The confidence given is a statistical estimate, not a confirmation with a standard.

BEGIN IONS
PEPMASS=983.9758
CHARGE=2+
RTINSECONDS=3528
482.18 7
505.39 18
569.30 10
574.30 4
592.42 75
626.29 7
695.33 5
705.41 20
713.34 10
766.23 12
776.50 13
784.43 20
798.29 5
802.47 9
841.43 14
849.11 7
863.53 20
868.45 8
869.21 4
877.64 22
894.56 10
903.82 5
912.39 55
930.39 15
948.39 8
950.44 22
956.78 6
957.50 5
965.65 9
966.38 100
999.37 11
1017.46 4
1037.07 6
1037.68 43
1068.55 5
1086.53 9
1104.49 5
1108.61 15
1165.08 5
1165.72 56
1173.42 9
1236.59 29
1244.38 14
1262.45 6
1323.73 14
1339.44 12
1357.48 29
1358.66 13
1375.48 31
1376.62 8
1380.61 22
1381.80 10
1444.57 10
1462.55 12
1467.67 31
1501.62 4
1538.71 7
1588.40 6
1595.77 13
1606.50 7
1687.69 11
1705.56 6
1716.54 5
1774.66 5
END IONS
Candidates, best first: {"AAAGTGASGSAGASSSAISGSVSR": "firm, 99%"}
Monoisotopic mass: 1965.9352 Da | Intensity explained: 73% | Source protein: Spider silk-constituting element SpiCE-NMi1 (SpiCE-NMi1, A0A8X6WI55) | Observed mass: 1965.937 Da | Order taken from the database: G20-R24
Assigned peaks:
| m/z | ion |
|---|---|
| 482.18 | b7-H2O |
| 505.39 | y5 |
| 569.30 | b8-H2O |
| 592.42 | y6 |
| 626.29 | b9-H2O |
| 705.41 | y7 |
| 713.34 | b10-H2O |
| 776.50 | y8 |
| 784.43 | b11-H2O |
| 798.29 | y19²⁺ |
| 802.47 | b11 |
| 841.43 | b12-H2O |
| 849.11 | y20²⁺ |
| 863.53 | y9 |
| 868.45 | y21-H2O²⁺ |
| 877.64 | y21²⁺ |
| 912.39 | b13-H2O |
| 930.39 | b13 |
| 948.39 | y23²⁺ |
| 950.44 | y10 |
| 999.37 | b14-H2O |
| 1017.46 | b14 |
| 1037.68 | y11 |
| 1086.53 | b15-H2O |
| 1104.49 | b15 |
| 1108.61 | y12 |
| 1165.72 | y13 |
| 1173.42 | b16-H2O |
| 1236.59 | y14 |
| 1262.45 | b17 |
| 1323.73 | y15 |
| 1375.48 | b18 |
| 1376.62 | b18+i |
| 1380.61 | y16 |
| 1381.80 | y16+i |
| 1444.57 | b19-H2O |
| 1462.55 | b19 |
| 1467.67 | y17 |
| 1501.62 | b20-H2O |
| 1538.71 | y18 |
| 1595.77 | y19 |
| 1687.69 | b22-H2O |
| 1774.66 | b23-H2O |

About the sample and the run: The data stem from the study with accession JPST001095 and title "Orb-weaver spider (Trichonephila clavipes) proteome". The biological material was derived from Trichonephila clavipes. Experimental condition: material: dragline silk. Protease used: trypsin. The experiment used LTQ Orbitrap as its mass spectrometer. MS2 resolution: low (0.5 m/z tolerance).